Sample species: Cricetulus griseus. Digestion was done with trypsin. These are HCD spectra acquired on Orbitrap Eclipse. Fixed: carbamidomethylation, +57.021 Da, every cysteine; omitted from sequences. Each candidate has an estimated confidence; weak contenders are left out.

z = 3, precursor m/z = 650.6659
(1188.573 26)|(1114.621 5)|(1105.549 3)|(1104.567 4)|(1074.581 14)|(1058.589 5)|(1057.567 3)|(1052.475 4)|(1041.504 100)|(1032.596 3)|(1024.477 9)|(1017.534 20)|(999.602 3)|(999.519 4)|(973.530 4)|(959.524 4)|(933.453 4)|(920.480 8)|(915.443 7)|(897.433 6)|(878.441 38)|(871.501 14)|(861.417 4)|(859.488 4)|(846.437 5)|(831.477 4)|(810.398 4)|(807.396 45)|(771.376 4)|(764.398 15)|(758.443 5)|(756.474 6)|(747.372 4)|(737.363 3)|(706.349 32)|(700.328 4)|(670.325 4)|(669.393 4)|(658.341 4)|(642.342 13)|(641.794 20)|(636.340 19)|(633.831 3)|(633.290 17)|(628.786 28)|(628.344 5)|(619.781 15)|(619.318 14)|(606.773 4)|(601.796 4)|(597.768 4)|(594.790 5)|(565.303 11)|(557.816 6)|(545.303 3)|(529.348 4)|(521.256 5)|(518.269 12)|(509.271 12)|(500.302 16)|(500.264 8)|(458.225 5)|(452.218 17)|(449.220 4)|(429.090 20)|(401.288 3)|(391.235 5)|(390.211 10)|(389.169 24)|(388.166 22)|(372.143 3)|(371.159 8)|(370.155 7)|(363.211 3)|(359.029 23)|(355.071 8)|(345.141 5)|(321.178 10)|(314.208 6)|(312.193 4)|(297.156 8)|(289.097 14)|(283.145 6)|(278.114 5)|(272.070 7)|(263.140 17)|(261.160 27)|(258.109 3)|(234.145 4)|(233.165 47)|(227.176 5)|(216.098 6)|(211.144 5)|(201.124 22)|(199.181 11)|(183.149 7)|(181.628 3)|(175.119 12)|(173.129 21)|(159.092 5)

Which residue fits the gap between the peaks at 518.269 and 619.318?
A gap of 101.049 fits threonine (T), residue mass 101.048.

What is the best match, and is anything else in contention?
SLLSQESTSPLTSTQSQR
Confidence in the match: secure
Alternative assignments: nothing close

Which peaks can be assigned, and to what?
173.129  a2
175.119  y1
201.124  b2
312.193  internal PLT
314.208  b3
345.141  internal SQE
390.211  y3
458.225  internal LSQE
509.271  y9++
518.269  y4
619.318  y5
658.341  b6
706.349  y6
807.396  y7
915.443  b9-H2O
920.480  y8
933.453  b9
999.519  y9-H2O
1017.534  y9
1104.567  y10
Another precursor seems to contribute: IFYNQAIMSSK [z=2] - y2 234.145, b2 261.160, y3 321.178, y4 452.218, y5 565.303, y6 636.340, b6 737.363, y7 764.398, y8 878.441, y9 1041.504, y10 1188.573